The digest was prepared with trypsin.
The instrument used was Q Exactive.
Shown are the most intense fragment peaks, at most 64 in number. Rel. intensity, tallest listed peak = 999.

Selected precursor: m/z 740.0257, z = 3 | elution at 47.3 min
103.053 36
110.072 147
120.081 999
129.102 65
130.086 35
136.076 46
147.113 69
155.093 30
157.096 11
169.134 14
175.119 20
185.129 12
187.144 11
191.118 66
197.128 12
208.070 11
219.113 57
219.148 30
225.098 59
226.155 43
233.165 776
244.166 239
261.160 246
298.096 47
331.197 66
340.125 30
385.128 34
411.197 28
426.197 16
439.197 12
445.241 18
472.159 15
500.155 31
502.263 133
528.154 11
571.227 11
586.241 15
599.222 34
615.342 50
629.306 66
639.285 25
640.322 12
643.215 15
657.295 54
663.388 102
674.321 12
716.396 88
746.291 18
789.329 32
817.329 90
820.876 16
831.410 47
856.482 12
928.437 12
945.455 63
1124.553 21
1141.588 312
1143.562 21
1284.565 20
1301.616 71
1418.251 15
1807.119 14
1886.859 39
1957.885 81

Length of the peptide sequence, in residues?
20 amino acid residues.

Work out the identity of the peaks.
mz,ion
147.113,y(1)
244.166,y(2)
331.197,y(3)
445.241,y(4)
502.263,y(5)
615.342,y(6)
716.396,y(7)
945.455,y(9)
1141.588,y(11)
1301.616,y(12)
820.876,y(15)++
1886.859,y(17)
1957.885,y(18)
261.160,b(2)
129.102,y(1)-H2O
130.086,y(1)-NH3
226.155,y(2)-H2O
157.096,y(3)-H2O++
928.437,y(9)-NH3
1124.553,y(11)-NH3
233.165,a(2)
169.134,PV-CO internal
185.129,IA internal
191.118,AF-CO internal
197.128,PV internal
219.113,AF internal
225.098,SH internal
298.096,HC(cam) internal
340.125,DSH internal
385.128,SHC(cam) internal
426.197,PVND internal
439.197,VDSH internal
500.155,DSHC(cam) internal
110.072,imm(H)
120.081,imm(F)

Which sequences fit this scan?
* FIAFVDSHC(cam)PVNDTIGNSPK (confidence 99%)

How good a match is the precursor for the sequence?
Theoretical m/z = 740.0248, thus error = +1.3 ppm.

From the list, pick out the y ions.
y1, y2, y3, y4, y5, y6, y7, y9, y11, y12, y15, y17 and y18.

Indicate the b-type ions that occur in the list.
b2.

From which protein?
OsmC family protein (TPE_1236, S6A3N6, Treponema pedis), residues 121 to 140.